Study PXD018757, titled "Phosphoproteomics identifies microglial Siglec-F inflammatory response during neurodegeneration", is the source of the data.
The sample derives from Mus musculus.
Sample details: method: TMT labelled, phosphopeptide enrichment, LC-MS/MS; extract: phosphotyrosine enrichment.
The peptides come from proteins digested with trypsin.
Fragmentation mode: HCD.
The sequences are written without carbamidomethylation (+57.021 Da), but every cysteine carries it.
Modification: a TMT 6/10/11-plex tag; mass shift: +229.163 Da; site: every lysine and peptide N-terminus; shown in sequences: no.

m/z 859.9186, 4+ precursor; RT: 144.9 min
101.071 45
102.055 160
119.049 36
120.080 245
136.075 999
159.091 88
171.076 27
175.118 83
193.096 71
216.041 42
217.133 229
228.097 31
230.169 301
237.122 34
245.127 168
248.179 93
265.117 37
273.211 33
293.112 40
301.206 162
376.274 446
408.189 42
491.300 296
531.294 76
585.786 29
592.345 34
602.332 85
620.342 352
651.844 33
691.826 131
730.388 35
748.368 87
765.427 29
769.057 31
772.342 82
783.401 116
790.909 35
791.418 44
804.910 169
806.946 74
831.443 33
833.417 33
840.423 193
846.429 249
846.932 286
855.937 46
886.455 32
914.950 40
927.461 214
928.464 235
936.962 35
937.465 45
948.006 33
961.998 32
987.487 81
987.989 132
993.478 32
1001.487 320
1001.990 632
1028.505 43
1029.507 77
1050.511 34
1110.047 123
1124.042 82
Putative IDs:
  AIY[+79.9663]DIERPDLITYEPFYTSGYEDK (prob. 0.99)
Mods: phosphorylation on Y3; Calculated mass: 3435.6569 Da; Mass error: -3.4 ppm; Bonds covered: 15 of 23; Protein match: Actin-binding LIM protein 1 (Ablim1, Q8K4G5); Location: 438-461; Taxon: Mus musculus; Observed mass: 3435.645 Da
Ion assignments: 102.055 -> immonium E, 120.080 -> immonium F, 136.075 -> immonium Y, 216.041 -> immonium Y(ph), 217.133 -> int PF-CO, 230.169 -> cleaved tag, 237.122 -> int TY-CO, 245.127 -> int PF, 265.117 -> int TY, 273.211 -> a1, 293.112 -> int YE, 301.206 -> b1, 376.274 -> y1, 408.189 -> int PFY, 491.300 -> y2, 585.786 -> b7²⁺, 602.332 -> y3-H2O, 620.342 -> y3, 691.826 -> b9²⁺, 748.368 -> b10²⁺, 772.342 -> b4, 783.401 -> y4, 804.910 -> b11²⁺, 840.423 -> y5, 846.429 -> b12-H2O²⁺, 846.932 -> b12-H2O²⁺ iso1, 927.461 -> y6, 928.464 -> y6 iso1, 936.962 -> b13²⁺, 937.465 -> b13²⁺ iso1, 1001.487 -> b14²⁺, 1001.990 -> b14²⁺ iso1, 1028.505 -> y7